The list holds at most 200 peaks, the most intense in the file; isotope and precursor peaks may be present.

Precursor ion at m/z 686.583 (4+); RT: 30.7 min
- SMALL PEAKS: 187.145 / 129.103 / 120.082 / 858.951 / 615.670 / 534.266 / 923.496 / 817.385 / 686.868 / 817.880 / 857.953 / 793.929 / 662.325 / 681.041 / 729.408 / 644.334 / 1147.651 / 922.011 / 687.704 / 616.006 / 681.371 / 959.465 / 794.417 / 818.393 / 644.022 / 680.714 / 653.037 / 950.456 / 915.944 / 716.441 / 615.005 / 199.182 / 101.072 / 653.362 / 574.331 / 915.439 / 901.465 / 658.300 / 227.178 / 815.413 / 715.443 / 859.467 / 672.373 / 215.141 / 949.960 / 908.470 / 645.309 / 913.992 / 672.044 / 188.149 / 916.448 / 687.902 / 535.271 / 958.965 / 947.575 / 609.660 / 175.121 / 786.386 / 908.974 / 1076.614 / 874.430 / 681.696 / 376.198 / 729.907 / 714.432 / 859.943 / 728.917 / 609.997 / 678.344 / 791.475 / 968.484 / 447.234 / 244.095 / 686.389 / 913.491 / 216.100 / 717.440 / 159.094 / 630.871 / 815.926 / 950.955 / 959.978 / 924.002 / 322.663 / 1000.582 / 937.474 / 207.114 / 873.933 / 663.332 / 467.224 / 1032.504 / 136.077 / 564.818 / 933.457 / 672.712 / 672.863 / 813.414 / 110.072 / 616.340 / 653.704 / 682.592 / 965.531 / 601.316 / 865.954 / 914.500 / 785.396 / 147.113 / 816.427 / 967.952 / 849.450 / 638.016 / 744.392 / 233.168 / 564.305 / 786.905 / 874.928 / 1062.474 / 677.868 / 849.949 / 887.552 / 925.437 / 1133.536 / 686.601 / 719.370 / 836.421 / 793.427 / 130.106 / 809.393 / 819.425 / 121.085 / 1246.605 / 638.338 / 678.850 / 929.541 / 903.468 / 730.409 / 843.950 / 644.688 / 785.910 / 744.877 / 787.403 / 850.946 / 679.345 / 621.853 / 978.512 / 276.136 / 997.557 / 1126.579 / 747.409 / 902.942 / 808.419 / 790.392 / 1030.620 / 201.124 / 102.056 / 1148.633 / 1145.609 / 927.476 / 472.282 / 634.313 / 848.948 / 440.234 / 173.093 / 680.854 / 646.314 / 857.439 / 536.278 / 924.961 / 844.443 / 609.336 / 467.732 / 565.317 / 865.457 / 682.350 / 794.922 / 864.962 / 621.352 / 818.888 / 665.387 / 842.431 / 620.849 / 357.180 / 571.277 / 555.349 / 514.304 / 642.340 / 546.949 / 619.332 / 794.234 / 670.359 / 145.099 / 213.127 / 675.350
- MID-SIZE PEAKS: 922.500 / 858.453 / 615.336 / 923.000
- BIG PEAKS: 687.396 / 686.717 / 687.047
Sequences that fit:
1) FLEESRDILHDYDLTSFQSASNR (90%)
Modifications: none
Theoretical neutral mass: 2742.2885 Da
Explained intensity: 13%
Protein's organism: Acididesulfobacillus acetoxydans
Labelled peaks: 101.072 [immonium Q], 102.056 [immonium E], 110.072 [immonium H], 120.082 [immonium F], 121.085 [immonium F M+1], 136.077 [immonium Y], 175.121 [y1], 233.168 [a2], 322.663 [y6-H2O++], 376.198 [y3], 447.234 [y4], 534.266 [y5], 535.271 [y5 M+1], 536.278 [y5 M+2], 645.309 [y6-NH3], 646.314 [y6-NH3 M+1], 662.325 [y6], 663.332 [y6 M+1], 678.344 [b11++], 678.850 [b11++ M+1], 679.345 [b11++ M+2], 809.393 [y7], 817.385 [b13++], 817.880 [b13++ M+1], 873.933 [b14++], 874.430 [b14++ M+1], 874.928 [b14++ M+2], 915.439 [b15-H2O++], 915.944 [b15-H2O++ M+1], 916.448 [b15-H2O++ M+2], 924.961 [y16-H2O++], 925.437 [y16-NH3++], 958.965 [b16-H2O++], 959.465 [b16-NH3++], 967.952 [b16++], 1032.504 [b17-H2O++]

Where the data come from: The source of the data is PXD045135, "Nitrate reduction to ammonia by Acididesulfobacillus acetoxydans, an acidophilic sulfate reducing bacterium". The sample derives from Acididesulfobacillus acetoxydans. Sample details: strain: DSM 29876; material: cells; medium: anoxic basal medium with glycerol and yeast extract; time: mid-exponential phase; treatment: nitrate as electron acceptor (20 mM nitrate). The protease used was trypsin. The instrument was Orbitrap Exploris 480, and the fragmentation method was HCD.